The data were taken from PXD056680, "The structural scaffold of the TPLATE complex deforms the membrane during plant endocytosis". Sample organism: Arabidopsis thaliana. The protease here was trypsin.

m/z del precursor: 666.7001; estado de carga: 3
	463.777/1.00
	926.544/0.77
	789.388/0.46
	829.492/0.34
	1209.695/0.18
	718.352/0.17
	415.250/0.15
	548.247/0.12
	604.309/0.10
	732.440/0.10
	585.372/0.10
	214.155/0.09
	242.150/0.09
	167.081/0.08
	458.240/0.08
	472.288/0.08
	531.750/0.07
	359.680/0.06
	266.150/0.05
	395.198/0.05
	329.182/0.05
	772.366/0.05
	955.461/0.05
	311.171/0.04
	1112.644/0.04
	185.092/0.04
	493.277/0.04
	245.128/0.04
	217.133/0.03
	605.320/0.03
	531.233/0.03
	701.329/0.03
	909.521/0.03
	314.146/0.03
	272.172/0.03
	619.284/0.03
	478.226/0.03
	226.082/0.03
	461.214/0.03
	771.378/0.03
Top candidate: (cam)-LASFQNAPSVPPFLSLPR 0.65 / something unlisted 0.35
Peak assignments: internal-PS-H2O at 167.081, internal-PS at 185.092, a2 at 214.155, internal-PF-CO at 217.133, b2 at 242.150, internal-PF at 245.128, y2 at 272.172, b3-H2O at 311.171, internal-QNA at 314.146, b3 at 329.182, y7++ at 415.250, b4-H2O at 458.240, internal-FQNA at 461.214, y8++ at 463.777, y4 at 472.288, y5 at 585.372, b5 at 604.309, b6-NH3 at 701.329, b6 at 718.352, y6 at 732.440, b7-H2O at 771.378, b7-NH3 at 772.366, b7 at 789.388, y7 at 829.492, y8-NH3 at 909.521, y8 at 926.544, b9-H2O at 955.461, y10 at 1112.644, y11 at 1209.695